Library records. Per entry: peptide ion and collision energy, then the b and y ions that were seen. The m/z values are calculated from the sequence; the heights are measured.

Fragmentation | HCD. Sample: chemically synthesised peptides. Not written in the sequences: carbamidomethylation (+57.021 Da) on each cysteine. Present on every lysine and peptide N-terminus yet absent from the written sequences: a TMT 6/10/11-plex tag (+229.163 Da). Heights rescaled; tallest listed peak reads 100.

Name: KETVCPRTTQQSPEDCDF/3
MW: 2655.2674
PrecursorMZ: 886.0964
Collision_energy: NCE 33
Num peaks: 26
166.086 14 y1
281.113 18 y2
294.218 2 b1^2+
358.739 9 b2^2+
409.263 7 b3^2+
441.144 13 y3
458.797 9 b4^2+
538.812 15 b5^2+
556.171 4 y4
587.339 4 b6^2+
587.428 4 b1
665.389 7 b7^2+
715.913 3 b8^2+
716.471 4 b2
766.437 9 b9^2+
782.266 43 y6
830.466 27 b10^2+
869.298 10 y7
894.496 58 b11^2+
938.012 100 b12^2+
1051.059 36 b14^2+
1076.617 4 b5
1108.573 58 b15^2+
1188.588 5 b16^2+
1246.102 16 b17^2+
1580.665 1 y13

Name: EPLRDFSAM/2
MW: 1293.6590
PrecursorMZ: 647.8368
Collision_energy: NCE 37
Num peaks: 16
150.058 16 y1
221.095 9 y2
308.127 2 y3
359.213 47 b1
363.229 8 b4^2+
420.742 40 b5^2+
456.266 8 b2
494.277 8 b6^2+
537.793 12 b7^2+
569.350 19 b3
573.311 12 b8^2+
725.451 2 b4
726.324 3 y6
839.408 3 y7
840.478 3 b5
936.461 100 y8

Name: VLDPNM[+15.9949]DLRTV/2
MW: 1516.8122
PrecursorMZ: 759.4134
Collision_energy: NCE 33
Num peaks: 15
219.134 2 y2
329.239 17 b1
375.235 1 y3
442.323 10 b2
488.319 54 y4
557.350 100 b3
603.346 1 y5
650.350 3 b9^2+
700.874 2 b10^2+
768.445 2 b5
961.477 28 y8
1030.508 9 b7
1076.504 1 y9
1189.588 3 y10
1299.693 1 b9

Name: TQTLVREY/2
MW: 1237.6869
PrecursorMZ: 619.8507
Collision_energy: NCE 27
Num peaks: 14
182.081 10 y1
311.124 5 y2
331.218 21 b1
459.276 10 b2
464.793 100 b6^2+
467.225 10 y3
529.314 86 b7^2+
560.324 19 b3
566.293 5 y4
673.408 31 b4
679.377 5 y5
772.477 24 b5
780.425 7 y6
908.484 14 y7